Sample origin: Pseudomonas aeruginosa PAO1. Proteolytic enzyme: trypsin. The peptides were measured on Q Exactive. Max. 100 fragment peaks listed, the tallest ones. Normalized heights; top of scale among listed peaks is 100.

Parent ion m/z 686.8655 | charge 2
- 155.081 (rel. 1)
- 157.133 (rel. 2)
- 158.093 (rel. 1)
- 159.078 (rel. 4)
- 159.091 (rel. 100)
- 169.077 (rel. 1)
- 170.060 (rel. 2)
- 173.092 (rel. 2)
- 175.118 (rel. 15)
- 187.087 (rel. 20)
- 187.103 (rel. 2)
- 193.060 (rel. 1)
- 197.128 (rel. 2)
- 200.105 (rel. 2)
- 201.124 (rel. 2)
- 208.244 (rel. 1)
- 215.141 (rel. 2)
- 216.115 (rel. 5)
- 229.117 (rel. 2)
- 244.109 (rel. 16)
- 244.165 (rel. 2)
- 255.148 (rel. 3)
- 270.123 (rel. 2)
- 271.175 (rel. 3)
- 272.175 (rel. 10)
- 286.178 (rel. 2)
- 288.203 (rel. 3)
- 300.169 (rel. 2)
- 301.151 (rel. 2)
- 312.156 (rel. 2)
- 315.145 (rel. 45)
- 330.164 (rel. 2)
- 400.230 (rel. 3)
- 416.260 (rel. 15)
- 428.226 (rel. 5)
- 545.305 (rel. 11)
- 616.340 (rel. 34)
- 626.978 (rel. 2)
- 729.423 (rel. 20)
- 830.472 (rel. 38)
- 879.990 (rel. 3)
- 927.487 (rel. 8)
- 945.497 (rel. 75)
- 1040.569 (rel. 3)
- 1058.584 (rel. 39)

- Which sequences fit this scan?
  1. AGWLDTLAEQLR (confidence 0.99)

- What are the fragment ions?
  158.093	y1-NH3
159.091	W immonium
175.118	y1
197.128	internal TL-H2O
201.124	internal LD-CO
215.141	internal TL
216.115	internal GW-CO
229.117	internal LD
244.109	internal GW
271.175	y2-NH3
272.175	internal WL-CO
286.178	internal TLA
288.203	y2
300.169	internal WL
312.156	internal LDT-H2O
315.145	b3
330.164	internal LDT
416.260	y3
428.226	b4
545.305	y4
616.340	y5
729.423	y6
830.472	y7
927.487	y8-H2O
945.497	y8
1040.569	y9-H2O
1058.584	y9

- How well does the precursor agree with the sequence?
  Theory gives m/z 686.8646; the error is then +1.3 ppm.

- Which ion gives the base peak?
  Ion: W immonium. m/z: 159.091. Corresponds to the immonium ion of tryptophan.